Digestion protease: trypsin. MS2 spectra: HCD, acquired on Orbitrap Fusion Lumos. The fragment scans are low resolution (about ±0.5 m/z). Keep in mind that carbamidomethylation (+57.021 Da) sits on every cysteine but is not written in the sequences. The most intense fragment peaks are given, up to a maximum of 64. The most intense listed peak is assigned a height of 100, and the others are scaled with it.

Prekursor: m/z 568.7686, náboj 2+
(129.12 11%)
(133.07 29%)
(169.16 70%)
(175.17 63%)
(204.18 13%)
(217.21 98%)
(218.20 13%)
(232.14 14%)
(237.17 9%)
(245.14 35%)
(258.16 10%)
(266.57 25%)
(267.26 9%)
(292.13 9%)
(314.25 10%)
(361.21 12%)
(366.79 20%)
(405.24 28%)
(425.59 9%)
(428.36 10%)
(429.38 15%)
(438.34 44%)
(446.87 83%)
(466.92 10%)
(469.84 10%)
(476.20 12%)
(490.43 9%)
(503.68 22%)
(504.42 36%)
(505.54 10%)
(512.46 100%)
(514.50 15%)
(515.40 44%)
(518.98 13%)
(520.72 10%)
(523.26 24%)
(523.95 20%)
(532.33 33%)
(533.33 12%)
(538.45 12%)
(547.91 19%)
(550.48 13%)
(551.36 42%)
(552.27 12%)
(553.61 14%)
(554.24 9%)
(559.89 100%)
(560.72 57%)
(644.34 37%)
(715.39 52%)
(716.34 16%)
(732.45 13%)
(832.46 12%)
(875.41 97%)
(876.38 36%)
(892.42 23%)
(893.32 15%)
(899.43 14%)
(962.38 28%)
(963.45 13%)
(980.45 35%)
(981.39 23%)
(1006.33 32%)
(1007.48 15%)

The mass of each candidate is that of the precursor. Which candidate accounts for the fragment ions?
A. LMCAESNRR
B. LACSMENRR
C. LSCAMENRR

A

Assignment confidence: very strong, 99%
Marked peaks: {"175.17": "y1", "217.21": "a2", "245.14": "b2", "314.25": "y2-17", "366.79": "y6^2+", "405.24": "b3", "446.87": "y7^2+", "476.20": "b4", "512.46": "y8^2+", "532.33": "y4", "533.33": "y4 isotope", "559.89": "parent-18^2+", "732.45": "y6", "892.42": "y7", "893.32": "y7 isotope", "962.38": "b8", "963.45": "b8 isotope"}